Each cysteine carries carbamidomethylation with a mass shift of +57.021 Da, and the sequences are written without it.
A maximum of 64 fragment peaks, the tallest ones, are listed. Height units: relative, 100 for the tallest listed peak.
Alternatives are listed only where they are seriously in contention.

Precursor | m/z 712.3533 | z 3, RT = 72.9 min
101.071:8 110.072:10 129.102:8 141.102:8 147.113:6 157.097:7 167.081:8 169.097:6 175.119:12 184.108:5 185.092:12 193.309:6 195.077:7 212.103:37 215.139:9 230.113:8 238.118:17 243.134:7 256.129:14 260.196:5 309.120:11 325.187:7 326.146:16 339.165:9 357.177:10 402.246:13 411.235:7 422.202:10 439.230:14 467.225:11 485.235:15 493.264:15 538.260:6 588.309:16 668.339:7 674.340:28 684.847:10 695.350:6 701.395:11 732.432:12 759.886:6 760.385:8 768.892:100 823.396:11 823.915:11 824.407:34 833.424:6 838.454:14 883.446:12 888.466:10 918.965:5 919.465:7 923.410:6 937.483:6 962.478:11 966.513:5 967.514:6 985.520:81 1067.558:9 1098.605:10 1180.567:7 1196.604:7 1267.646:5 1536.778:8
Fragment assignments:
101.071: immonium Q
110.072: immonium H
141.102: int(PA-CO)
157.097: int(PS-CO)
167.081: int(PS-H2O)
169.097: int(PA)
175.119: y1
184.108: a2
185.092: int(PS)
212.103: b2
230.113: int(TQ)
238.118: int(PSA-H2O)
256.129: int(PSA)
357.177: int(PSAT)
402.246: y3
485.235: int(PSATQ)
588.309: y5
674.340: y19+++
684.847: y12++
701.395: y6
759.886: y14-H2O++
760.385: y14-NH3++
768.892: y14++
823.915: y15-H2O++
824.407: y15-NH3++
838.454: y7
883.446: y16++
918.965: y17++
919.465: y17++ isotope
962.478: y18++
966.513: y8
967.514: y8 isotope
1067.558: y9
1196.604: y10
1267.646: y11
1536.778: y14
Leading candidate: (+43.01)-APSATQPATAETQHIADQVR
Probability: 99%
Alternatives: none found
Modified residues: carbamylation on the N-terminus | Molecular formula: C88H143N29O33 | Theoretical neutral mass: 2134.0403 Da | Mass error: -1.0 ppm | Matched intensity: 61% | Bonds covered: 15 of 19 | Protein's organism: Homo sapiens | Precursor neutral mass: 2134.038 Da

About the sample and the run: Taxon: Homo sapiens. Experimental condition: material: saliva; clinical group: healthy; fraction: 8. Fragmentation = HCD.